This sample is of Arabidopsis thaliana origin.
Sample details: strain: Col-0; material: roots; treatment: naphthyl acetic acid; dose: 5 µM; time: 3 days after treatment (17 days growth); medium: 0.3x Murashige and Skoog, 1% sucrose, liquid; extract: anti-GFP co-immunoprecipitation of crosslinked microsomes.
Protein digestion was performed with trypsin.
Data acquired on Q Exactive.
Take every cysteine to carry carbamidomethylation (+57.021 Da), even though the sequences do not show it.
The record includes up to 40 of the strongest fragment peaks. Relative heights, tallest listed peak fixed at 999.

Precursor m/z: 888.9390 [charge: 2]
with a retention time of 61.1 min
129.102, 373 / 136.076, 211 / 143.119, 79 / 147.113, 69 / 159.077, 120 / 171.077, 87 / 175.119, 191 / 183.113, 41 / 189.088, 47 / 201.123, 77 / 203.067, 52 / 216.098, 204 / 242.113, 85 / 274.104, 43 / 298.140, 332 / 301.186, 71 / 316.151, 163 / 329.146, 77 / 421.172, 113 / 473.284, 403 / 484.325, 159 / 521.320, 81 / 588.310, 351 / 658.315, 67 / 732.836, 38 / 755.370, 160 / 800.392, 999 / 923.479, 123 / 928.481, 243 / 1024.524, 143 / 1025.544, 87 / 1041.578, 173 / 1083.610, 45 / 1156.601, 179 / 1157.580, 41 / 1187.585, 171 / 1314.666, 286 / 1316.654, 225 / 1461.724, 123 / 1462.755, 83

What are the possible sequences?
DSLFGTDLKPDDAINR
Probability: 99%
Lower-ranked matches: none in contention

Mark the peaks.
159.077 -> GT internal, 175.119 -> y1+, 183.113 -> SL-H2O internal, 201.123 -> SL internal, 203.067 -> b2+, 274.104 -> GTD internal, 298.140 -> b3-H2O+, 316.151 -> b3+, 421.172 -> FGTD internal, 473.284 -> y4+, 588.310 -> y5+, 800.392 -> y7+, 928.481 -> y8+, 1041.578 -> y9+, 1156.601 -> y10+, 1314.666 -> y12+, 1461.724 -> y13+

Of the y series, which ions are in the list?
y1, y4, y5, y7, y8, y9, y10, y12 and y13.

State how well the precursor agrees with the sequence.
-3.1 ppm, based on a calculated m/z of 888.9418.